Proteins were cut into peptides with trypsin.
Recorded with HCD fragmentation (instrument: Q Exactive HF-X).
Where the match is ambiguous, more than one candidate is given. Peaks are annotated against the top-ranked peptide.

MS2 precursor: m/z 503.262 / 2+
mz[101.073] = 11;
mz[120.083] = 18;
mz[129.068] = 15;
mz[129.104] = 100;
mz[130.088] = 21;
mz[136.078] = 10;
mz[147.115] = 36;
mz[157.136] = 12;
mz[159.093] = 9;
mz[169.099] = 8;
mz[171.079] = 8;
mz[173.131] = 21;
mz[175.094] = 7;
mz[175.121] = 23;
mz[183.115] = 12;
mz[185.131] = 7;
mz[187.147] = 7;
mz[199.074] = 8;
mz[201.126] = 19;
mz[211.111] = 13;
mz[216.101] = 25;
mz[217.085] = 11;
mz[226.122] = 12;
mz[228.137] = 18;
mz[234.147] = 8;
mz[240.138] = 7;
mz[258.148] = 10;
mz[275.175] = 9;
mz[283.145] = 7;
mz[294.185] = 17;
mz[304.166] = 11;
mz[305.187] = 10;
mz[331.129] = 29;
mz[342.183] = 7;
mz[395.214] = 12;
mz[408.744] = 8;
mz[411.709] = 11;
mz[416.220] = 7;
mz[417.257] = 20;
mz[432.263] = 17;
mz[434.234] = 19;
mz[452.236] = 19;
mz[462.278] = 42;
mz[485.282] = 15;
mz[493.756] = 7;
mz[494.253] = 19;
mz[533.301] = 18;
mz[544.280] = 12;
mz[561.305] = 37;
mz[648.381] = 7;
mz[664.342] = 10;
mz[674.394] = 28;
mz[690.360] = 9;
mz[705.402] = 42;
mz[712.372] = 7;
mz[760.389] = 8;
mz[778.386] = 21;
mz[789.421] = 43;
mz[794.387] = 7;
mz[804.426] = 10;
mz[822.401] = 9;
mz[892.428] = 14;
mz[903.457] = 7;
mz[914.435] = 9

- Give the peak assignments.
  147.115 y1 +K, 305.187 y3 +SA, 434.234 y4 +E, 533.301 y5 +V, 664.342 y6 +M, 778.386 y7 +N, 892.428 y8 +N, 228.137 b2 +LN, 342.183 b3 +N, 129.104 y1-H2O, 130.088 y1-NH3, 201.126 y2-NH3, 416.220 y4-H2O, 258.148 y5-H2O^2, 211.111 b2-NH3, 494.253 precursor-H2O^2

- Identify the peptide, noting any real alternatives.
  {"LNNMVESAK": "99%"}

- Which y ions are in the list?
  y1, y3, y4, y5, y6, y7 and y8.

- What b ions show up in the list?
  b2 and b3.

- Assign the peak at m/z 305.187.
  The m/z 305.187 peak is y3, meaning the last 3 residues (SAK), charge 1+.